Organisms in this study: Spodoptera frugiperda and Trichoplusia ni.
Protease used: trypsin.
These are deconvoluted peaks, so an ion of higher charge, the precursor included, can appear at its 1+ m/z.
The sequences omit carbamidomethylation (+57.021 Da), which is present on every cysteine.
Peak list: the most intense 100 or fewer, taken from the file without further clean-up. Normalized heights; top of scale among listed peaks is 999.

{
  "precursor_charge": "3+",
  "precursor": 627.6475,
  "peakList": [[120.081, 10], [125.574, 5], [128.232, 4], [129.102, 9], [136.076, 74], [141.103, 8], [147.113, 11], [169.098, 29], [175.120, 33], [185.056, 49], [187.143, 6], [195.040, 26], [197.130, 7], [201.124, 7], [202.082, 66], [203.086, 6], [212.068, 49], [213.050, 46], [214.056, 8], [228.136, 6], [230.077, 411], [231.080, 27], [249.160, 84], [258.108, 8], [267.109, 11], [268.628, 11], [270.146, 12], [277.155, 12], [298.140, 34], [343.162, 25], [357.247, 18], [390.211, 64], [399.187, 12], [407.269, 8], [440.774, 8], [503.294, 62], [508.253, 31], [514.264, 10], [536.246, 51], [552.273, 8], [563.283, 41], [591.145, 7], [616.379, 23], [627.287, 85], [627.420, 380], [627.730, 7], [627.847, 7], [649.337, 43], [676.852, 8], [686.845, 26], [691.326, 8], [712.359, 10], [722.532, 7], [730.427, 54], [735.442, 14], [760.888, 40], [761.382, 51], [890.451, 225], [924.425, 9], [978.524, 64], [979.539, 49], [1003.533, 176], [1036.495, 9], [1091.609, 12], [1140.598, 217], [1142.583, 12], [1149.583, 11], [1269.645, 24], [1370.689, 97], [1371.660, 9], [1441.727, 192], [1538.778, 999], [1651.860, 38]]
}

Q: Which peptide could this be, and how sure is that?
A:
1. DNLPATEHLCNLLSQR [99%]

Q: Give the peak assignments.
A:
* 141.103 = PA-CO internal
* 169.098 = PA internal
* 175.120 = y1
* 201.124 = LS internal
* 202.082 = a2
* 203.086 = a2 isotope
* 212.068 = b2-H2O
* 213.050 = b2-NH3
* 214.056 = b2-NH3 isotope
* 228.136 = NL internal
* 230.077 = b2
* 231.080 = b2 isotope
* 267.109 = EH internal
* 270.146 = PAT internal
* 343.162 = b3
* 390.211 = y3
* 399.187 = PATE internal
* 503.294 = y4
* 536.246 = PATEH internal
* 616.379 = y5
* 649.337 = PATEHL internal
* 712.359 = y12-H2O²⁺
* 730.427 = y6
* 760.888 = y13-H2O²⁺
* 761.382 = y13-NH3²⁺
* 890.451 = y7
* 1003.533 = y8
* 1140.598 = y9
* 1269.645 = y10
* 1370.689 = y11
* 1441.727 = y12
* 1538.778 = y13
* 1651.860 = y14